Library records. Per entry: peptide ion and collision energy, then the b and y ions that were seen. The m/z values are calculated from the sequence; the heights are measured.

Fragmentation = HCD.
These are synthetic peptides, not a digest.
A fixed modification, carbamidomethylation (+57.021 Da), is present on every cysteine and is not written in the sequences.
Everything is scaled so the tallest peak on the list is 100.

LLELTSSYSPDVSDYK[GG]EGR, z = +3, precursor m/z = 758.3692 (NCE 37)
175.12 9 y1
181.10 2 y3²⁺
227.18 65 b2
232.14 25 y2
356.22 35 b3
361.18 21 y3
383.70 3 y5²⁺
469.30 4 b4
484.73 2 y7²⁺
570.35 3 b5
603.32 25 y4
640.30 17 y10²⁺
683.82 5 y11²⁺
766.38 80 y5
881.41 32 y6
968.44 97 y7
1067.51 53 y8
1182.54 28 y9
1279.59 100 y10
1366.62 34 y11
1529.69 8 y12
1616.72 4 y13
1703.75 3 y14

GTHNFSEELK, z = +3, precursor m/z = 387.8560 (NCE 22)
147.11 25 y1
159.08 4 b2
259.64 2 y4²⁺
260.20 38 y2
279.13 7 b5²⁺
296.14 3 b3
303.16 9 y5²⁺
322.64 18 b6²⁺
376.69 6 y6²⁺
389.24 39 y3
410.18 20 b4
451.69 4 b8²⁺
502.25 11 y8²⁺
508.23 1 b9²⁺
518.28 100 y4
552.77 6 y9²⁺
557.25 16 b5
605.31 49 y5
644.28 8 b6
773.32 4 b7
902.36 3 b8

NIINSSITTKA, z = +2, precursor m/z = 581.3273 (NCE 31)
218.15 10 y2
228.13 91 b2
319.20 8 y3
341.22 18 b3
420.25 23 y4
455.26 2 b4
467.76 3 y9²⁺
533.33 5 y5
542.29 2 b5
620.36 10 y6
629.33 1 b6
707.39 18 y7
821.44 63 y8
934.52 100 y9
944.50 3 b9

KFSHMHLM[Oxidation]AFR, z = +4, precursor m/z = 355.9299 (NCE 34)
175.12 89 y1
211.11 3 b5³⁺
250.63 1 b4²⁺
256.79 2 b6³⁺
270.63 2 y4²⁺
276.17 2 b2
322.19 59 y2
327.18 3 y5²⁺
353.51 11 y8³⁺
382.52 9 y9³⁺
384.68 11 b6²⁺
393.22 100 y3
395.71 13 y6²⁺
431.54 4 y10³⁺
441.23 4 b7²⁺
461.23 10 y7²⁺
500.26 4 b4
514.74 2 b8²⁺
529.75 6 y8²⁺
540.26 16 y4
573.27 8 y9²⁺
631.30 4 b5
653.34 9 y5
768.36 2 b6
790.40 6 y6
921.44 3 y7

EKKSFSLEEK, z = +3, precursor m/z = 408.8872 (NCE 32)
147.11 69 y1
203.10 1 y3²⁺
258.14 100 b2
259.64 9 y4²⁺
276.16 80 y2
303.16 4 y5²⁺
386.24 4 b3
405.20 57 y3
473.27 4 b4
475.25 3 b8²⁺
484.26 7 y8²⁺
518.28 61 y4
539.77 3 b9²⁺
548.31 4 y9²⁺
605.31 61 y5
620.34 3 b5
707.37 3 b6
752.38 4 y6
820.46 3 b7
839.41 9 y7
949.50 1 b8
967.51 1 y8

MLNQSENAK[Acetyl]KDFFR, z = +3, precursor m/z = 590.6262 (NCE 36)
175.12 72 y1
245.13 24 b2
322.19 21 y2
469.26 100 y3
534.29 17 y8²⁺
584.28 83 y4
642.32 34 y10²⁺
712.38 100 y5
763.37 64 y12²⁺
882.48 71 y6
953.52 27 y7
1067.56 69 y8
1196.61 44 y9
1283.64 86 y10

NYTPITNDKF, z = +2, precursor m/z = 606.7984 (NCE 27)
166.09 19 y1
278.11 44 b2
379.16 25 b3
417.72 12 y7²⁺
468.25 6 y8²⁺
624.30 19 y5
834.44 100 y7
935.48 44 y8

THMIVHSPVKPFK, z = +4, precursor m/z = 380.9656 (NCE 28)
147.11 35 y1
196.12 53 y3²⁺
239.11 65 b2
294.18 40 y2
313.85 8 y8³⁺
358.23 27 y6²⁺
360.19 30 b6²⁺
370.15 39 b3
391.23 100 y3
401.74 22 y7²⁺
403.70 27 b7²⁺
409.89 2 b11³⁺
428.25 5 y11³⁺
452.23 16 b8²⁺
458.92 3 b12³⁺
470.27 21 y8²⁺
473.94 3 y12³⁺
483.24 32 b4
501.76 14 b9²⁺
519.33 15 y4
519.81 13 y9²⁺
576.35 7 y10²⁺
582.31 23 b5
618.40 7 y5
641.87 3 y11²⁺
715.45 20 y6
719.37 4 b6
802.48 11 y7
806.40 8 b7

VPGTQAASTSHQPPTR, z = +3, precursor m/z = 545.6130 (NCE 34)
175.12 7 y1
197.13 4 b2
235.64 5 y4²⁺
368.20 5 y6²⁺
373.22 9 y3
411.71 1 y7²⁺
462.24 2 y8²⁺
470.27 100 y4
505.75 4 y9²⁺
541.27 8 y10²⁺
576.79 13 y11²⁺
583.28 2 b12²⁺
598.33 24 y5
631.81 4 b13²⁺
640.82 4 y12²⁺
691.34 7 y13²⁺
719.86 19 y14²⁺
735.39 7 y6
768.38 6 y15²⁺
822.42 8 y7
923.47 7 y8
1010.50 12 y9
1037.50 1 b11
1081.54 11 y10
1152.58 7 y11
1280.63 1 y12